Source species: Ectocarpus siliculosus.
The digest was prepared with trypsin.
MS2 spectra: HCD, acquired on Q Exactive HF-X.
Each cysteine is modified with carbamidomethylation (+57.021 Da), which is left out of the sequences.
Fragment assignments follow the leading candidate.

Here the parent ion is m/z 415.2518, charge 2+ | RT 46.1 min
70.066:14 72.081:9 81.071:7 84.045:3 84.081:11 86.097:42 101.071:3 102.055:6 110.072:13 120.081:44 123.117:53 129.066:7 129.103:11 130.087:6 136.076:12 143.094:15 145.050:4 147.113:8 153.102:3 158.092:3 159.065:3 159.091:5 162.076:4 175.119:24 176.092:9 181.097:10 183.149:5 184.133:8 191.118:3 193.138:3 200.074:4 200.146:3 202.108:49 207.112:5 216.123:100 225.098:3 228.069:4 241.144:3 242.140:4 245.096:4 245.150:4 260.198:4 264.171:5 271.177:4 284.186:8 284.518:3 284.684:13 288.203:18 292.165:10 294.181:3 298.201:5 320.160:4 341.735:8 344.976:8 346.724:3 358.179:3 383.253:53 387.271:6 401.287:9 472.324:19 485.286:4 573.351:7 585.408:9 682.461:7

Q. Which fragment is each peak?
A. 383.253 (precursor-CH4SO 2+), 86.097 (imm(L/I)), 175.119 (y1), 472.324 (y4), 288.203 (y2), 70.066 (imm(P)), 181.097 (b2-CH4SO), 585.408 (y5), 401.287 (y3), 341.735 (y6 2+), 682.461 (y6), 245.096 (b2), 271.177 (y2-NH3), 294.181 (b3-CH4SO), 358.179 (b3), 158.092 (y1-NH3)

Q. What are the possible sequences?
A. M(+15.99)PIAILR (prob. 99%)

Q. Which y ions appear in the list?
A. y1, y2, y3, y4, y5 and y6.

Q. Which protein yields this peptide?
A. Glucose-methanol-choline oxidoreductase N-terminal domain-containing protein (Esi_0003_0214, D7FW40), residues 104 to 110.

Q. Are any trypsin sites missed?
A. Count: 0.

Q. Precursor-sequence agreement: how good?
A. Expected m/z 415.2518; deviation -0.1 ppm.